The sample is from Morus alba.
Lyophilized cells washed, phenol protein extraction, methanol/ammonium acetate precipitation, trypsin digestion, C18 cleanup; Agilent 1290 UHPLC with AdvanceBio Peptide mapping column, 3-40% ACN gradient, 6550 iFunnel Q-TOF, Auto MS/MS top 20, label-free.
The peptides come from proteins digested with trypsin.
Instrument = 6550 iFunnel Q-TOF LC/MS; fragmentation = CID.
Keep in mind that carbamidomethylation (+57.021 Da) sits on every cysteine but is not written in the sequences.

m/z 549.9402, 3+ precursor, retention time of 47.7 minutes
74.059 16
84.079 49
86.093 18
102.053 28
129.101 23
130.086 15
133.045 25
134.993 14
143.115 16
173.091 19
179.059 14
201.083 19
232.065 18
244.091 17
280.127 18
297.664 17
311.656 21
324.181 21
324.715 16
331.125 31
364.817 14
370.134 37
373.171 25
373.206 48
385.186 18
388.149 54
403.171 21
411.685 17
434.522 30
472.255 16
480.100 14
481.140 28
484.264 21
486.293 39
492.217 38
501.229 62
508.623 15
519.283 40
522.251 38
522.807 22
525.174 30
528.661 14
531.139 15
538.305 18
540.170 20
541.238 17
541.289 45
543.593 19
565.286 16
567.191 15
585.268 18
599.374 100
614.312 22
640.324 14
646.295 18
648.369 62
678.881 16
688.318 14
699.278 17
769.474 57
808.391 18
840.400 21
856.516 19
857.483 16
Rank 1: EAPLEAASACPGIYAK
Conf.: probable, 90%
Other candidates: none found
PTMs: only the fixed ones
Monoisotopic mass: 1646.7974 Da
Error: +0.8 ppm
Bonds covered: 4 of 15
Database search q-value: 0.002
Protein match: Protein EXORDIUM (L484_012732, W9RWH6)
Position in protein: 255-270
Observed mass: 1646.799 Da
Matched peaks:
| m/z | ion |
|---|---|
| 74.06 | y1²⁺ |
| 648.37 | y6 |
| 808.39 | y7 |
| 201.08 | b2 |
| 840.40 | b9 |
| 129.10 | y1-H2O |
| 130.09 | y1-NH3 |
| 280.13 | b3-H2O |
| 522.25 | b5-H2O |
| 102.05 | a1 |
| 173.09 | a2 |
| 84.08 | imm. K-NH3 |
| 86.09 | imm. L/I |